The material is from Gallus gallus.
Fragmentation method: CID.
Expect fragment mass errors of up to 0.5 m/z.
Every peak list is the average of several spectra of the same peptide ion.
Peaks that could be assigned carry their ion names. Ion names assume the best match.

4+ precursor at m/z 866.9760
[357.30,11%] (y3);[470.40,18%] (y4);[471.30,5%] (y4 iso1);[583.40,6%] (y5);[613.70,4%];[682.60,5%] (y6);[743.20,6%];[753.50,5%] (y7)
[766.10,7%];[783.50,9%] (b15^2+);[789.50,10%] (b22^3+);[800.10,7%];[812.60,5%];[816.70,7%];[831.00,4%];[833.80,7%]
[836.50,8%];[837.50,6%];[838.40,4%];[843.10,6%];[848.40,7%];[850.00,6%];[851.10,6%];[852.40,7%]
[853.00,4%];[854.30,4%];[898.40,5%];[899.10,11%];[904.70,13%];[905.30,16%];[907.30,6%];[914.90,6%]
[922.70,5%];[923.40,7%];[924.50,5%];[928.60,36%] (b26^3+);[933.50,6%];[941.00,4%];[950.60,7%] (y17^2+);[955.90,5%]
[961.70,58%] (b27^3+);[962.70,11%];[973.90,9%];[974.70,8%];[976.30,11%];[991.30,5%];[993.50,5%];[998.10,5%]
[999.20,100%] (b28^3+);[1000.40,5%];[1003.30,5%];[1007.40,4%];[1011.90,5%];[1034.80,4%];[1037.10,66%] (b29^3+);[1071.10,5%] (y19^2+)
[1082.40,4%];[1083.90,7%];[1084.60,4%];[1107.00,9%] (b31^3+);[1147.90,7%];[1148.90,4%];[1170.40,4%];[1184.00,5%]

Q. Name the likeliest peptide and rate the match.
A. SDAAKVDVQLVVVQLAETNWKAC(+57.02)ADAVILPLK (confidence 99%)

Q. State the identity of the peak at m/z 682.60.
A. Ion y6 is the peak at m/z 682.60: the last 6 residues (VILPLK), charge 1+.

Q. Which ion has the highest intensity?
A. At m/z 999.20: b28^3+, corresponding to the first 28 residues (SDAAKVDVQLVVVQLAETNWKACADAVI), charge 3+.

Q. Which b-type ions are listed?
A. b15, b22, b26, b27, b28, b29 and b31.

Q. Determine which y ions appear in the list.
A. y3, y4, y5, y6, y7, y17 and y19.